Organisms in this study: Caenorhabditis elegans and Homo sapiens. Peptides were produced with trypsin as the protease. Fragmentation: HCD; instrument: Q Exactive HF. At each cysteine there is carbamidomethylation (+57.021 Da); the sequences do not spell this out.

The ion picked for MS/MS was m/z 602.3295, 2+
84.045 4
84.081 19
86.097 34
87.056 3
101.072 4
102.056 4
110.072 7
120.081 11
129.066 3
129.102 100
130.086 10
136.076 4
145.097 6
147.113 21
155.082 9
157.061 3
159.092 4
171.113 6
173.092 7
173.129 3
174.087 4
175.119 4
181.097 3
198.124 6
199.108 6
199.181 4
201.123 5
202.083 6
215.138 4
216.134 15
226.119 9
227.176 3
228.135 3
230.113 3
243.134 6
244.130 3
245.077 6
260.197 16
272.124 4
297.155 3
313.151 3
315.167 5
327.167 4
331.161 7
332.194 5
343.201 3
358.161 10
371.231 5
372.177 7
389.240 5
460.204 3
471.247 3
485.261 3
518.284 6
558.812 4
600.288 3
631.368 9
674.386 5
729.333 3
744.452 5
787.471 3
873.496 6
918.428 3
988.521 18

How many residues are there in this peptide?
10 amino acid residues.

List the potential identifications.
1) SKDEILEELK (prob. 0.99)

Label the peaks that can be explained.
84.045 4 imm E-H2O
84.081 19 imm K-NH3
86.097 34 imm L/I
87.056 3 n/a
101.072 4 n/a
102.056 4 imm E
110.072 7 n/a
120.081 11 n/a
129.066 3 n/a
129.102 100 y1-H2O
130.086 10 y1-NH3
136.076 4 n/a
145.097 6 n/a
147.113 21 y1
155.082 9 n/a
157.061 3 n/a
159.092 4 n/a
171.113 6 n/a
173.092 7 n/a
173.129 3 n/a
174.087 4 n/a
175.119 4 n/a
181.097 3 n/a
198.124 6 b2-H2O
199.108 6 b2-NH3
199.181 4 n/a
201.123 5 n/a
202.083 6 n/a
215.138 4 n/a
216.134 15 b2
226.119 9 n/a
227.176 3 n/a
228.135 3 n/a
230.113 3 n/a
243.134 6 n/a
244.130 3 n/a
245.077 6 n/a
260.197 16 y2
272.124 4 n/a
297.155 3 n/a
313.151 3 b3-H2O
315.167 5 n/a
327.167 4 n/a
331.161 7 b3
332.194 5 n/a
343.201 3 n/a
358.161 10 DEI internal
371.231 5 y3-H2O
372.177 7 LEE internal
389.240 5 y3
460.204 3 b4
471.247 3 DEIL internal
485.261 3 EILE internal
518.284 6 y4
558.812 4 y9^2
600.288 3 n/a
631.368 9 y5
674.386 5 n/a
729.333 3 n/a
744.452 5 y6
787.471 3 n/a
873.496 6 y7
918.428 3 n/a
988.521 18 y8